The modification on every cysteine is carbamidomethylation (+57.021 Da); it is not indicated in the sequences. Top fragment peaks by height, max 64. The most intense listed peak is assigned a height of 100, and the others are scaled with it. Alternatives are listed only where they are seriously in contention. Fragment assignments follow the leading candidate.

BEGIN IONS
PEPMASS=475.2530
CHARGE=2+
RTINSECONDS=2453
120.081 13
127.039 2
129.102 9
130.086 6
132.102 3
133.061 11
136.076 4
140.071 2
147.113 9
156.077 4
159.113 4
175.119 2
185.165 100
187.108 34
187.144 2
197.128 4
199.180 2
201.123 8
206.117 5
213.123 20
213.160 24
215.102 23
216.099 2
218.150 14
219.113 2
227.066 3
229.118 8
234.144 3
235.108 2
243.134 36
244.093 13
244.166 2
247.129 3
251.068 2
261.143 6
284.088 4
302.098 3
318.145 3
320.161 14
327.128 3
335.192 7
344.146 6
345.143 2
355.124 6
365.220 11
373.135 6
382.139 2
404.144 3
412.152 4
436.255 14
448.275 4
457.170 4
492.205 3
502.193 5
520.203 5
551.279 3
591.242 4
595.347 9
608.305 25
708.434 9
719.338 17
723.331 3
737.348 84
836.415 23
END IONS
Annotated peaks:
ion	m/z
y1	147.113
y2	218.150
y3	365.220
y4	436.255
y5	551.279
y6	608.305
y7	737.348
y8	836.415
b2	213.160
y1-H2O	129.102
y1-NH3	130.086
y2-NH3	201.123
y7-H2O	719.338
a2	185.165
int(AF)	219.113
int(VE)	229.118
int(GDA)	244.093
int(EGD-H2O)	284.088
int(EGD)	302.098
int(EGDA)	373.135
imm(F)	120.081
Proposed peptides:
  LVEGDAFAK [99%]
Chemical formula: C43H68N10O14 | Mass error: -0.2 ppm | Explained intensity: 59% | Bond coverage: 8 of 8 | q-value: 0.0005 | Protein: glucan 1,4-alpha-glucosidase (AO090003000321, Q2ULP9) | Organism: Aspergillus oryzae | Observed mass: 948.491 Da | Cleavage: one end was not made by the enzyme | Order taken from the database: none

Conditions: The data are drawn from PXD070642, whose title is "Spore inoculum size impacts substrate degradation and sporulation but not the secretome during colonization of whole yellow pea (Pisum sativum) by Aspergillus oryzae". Species listed for the study: Lathyrus oleraceus and Aspergillus oryzae RIB40. Peptides were produced with trypsin as the protease. Data were collected on Orbitrap Exploris 480.